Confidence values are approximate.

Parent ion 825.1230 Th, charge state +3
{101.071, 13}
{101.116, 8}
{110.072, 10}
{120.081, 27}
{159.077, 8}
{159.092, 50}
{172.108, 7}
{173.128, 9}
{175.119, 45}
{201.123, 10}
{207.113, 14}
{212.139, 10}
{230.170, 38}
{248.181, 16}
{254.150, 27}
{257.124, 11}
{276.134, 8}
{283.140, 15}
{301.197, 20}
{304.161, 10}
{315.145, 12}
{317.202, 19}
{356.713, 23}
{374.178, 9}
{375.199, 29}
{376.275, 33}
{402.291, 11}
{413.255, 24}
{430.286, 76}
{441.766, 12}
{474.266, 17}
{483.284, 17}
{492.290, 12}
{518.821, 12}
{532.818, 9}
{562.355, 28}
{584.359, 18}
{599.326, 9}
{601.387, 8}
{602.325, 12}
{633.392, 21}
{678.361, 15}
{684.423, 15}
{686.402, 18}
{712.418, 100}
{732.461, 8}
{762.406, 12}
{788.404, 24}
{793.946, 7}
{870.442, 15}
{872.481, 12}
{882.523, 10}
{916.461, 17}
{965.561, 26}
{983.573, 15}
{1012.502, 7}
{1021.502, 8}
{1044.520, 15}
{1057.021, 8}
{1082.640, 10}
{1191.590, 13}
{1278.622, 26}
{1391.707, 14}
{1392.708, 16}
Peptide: (tmt)-SLPGQLGTVISFQQWQVAER (0.90)
Mods: a TMT 6/10/11-plex tag on the N-terminus; Elemental formula: C109[13C]4H178N29[15N]O32; Precursor error: +5.8 ppm; Bonds covered: 17 of 19; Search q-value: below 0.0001; Protein: Protein mono-ADP-ribosyltransferase PARP10 (Parp10, Q8CIE4); Precursor neutral mass: 2472.347 Da
Peak labels: 712.418 is b5, 430.286 is b2, 159.092 is W immonium, 175.119 is y1, 230.170 is intact tag, 375.199 is y3, 120.081 is F immonium, 965.561 is b8-H2O, 1278.622 is y10, 788.404 is y6, 317.202 is b1, 584.359 is b4, 916.461 is y7, 474.266 is y4, 1392.708 is y11 isotope, 1044.520 is y8, 283.140 is internal PGQ, 983.573 is b8, 684.423 is a5, 1391.707 is y11, 1191.590 is y9, 101.071 is Q immonium, 602.325 is y5, 315.145 is internal QW, 402.291 is a2, 257.124 is internal QQ, 201.123 is internal TV, 304.161 is y2, 882.523 is b7, 1082.640 is b9, 173.128 is internal TV-CO, 159.077 is internal GT, 276.134 is internal FQ

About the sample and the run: This sample is of Mus musculus origin. Sample conditions: material: CD4+ T cell blasts; extract: streptavidin affinity purification; mixed: p110δ-AviTag vs control pull-down, unstimulated vs TCR-stimulated. The digest was prepared with trypsin. Mass spectrometer Q Exactive Plus, fragmentation HCD.